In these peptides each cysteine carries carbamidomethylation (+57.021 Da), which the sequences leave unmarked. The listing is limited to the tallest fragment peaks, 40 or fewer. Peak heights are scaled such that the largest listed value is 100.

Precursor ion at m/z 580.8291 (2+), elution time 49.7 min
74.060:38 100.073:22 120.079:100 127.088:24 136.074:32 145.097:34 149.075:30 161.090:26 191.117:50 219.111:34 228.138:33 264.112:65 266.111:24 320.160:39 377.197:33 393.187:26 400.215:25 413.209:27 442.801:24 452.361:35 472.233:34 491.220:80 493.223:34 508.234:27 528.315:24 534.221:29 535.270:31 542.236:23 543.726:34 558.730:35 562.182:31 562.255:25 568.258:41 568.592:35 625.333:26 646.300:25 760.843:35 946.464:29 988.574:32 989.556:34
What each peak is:
535.270,y5
988.574,y10
400.215,b5
74.060,a1
145.097,a2
Proposed peptide: TAGGLLLTEASK
Match confidence: strong
Competing matches: -
Modifications: none | Calculated mass: 1159.6449 Da | Mass error: -1.0 ppm | Share of listed intensity explained: 12% | Bonds covered: 3 of 11 | Protein match: 20 kDa chaperonin, chloroplastic (L484_004086, W9R4V1) | Location: 180-191 | Observed mass: 1159.644 Da | Order not fixed by the main ion series: T1-A2, G3-L5, T8-K12

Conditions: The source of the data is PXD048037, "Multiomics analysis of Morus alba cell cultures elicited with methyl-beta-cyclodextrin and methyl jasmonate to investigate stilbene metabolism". The sample is from Morus alba. Experimental condition: material: suspension culture cells; extract: total protein, phenol extraction, tryptic digest. Digestion was done with trypsin. The peptide ions were fragmented by CID; the mass spectrometer was 6550 iFunnel Q-TOF LC/MS.